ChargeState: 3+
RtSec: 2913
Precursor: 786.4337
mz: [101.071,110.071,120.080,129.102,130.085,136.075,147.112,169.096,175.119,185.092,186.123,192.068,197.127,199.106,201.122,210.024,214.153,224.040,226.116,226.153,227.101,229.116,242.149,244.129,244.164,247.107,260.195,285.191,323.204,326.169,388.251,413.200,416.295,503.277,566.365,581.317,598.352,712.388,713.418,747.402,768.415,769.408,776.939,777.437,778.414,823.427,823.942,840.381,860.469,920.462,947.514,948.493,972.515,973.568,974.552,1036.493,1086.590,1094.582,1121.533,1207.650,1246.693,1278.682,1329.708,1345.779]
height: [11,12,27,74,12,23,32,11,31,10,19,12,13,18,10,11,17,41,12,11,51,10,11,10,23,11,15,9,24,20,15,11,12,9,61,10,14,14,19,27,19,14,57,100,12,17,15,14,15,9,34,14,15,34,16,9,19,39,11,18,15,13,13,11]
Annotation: 175.119 = y1 +R; 416.295 = y3 +KI; 747.402 = y6 +SED; 860.469 = y7 +L; 947.514 = y8 +S; 1094.582 = y9 +F; 1207.650 = y10 +L; 1278.682 = y11 +A; 972.515 = y18++; 1086.590 = y20++ +VE; 186.123 = b2 +GK; 285.191 = b3 +V; 598.352 = b6 +ELA; 712.388 = b7 +N; 169.096 = b2-NH3; 199.106 = b4-NH3++; 581.317 = b6-NH3; 1246.693 = b13-NH3; 101.071 = Imm-Q; 120.080 = Imm-F
Match: GKVELANPAAQALFSLSEDKIR 99%
PTMs: none; Mass error: +1.8 ppm; Cleavages seen: 13 of 21; Observed mass: 2356.279 Da

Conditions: The proteins were cleaved with trypsin. Acquisition was done on Q Exactive HF.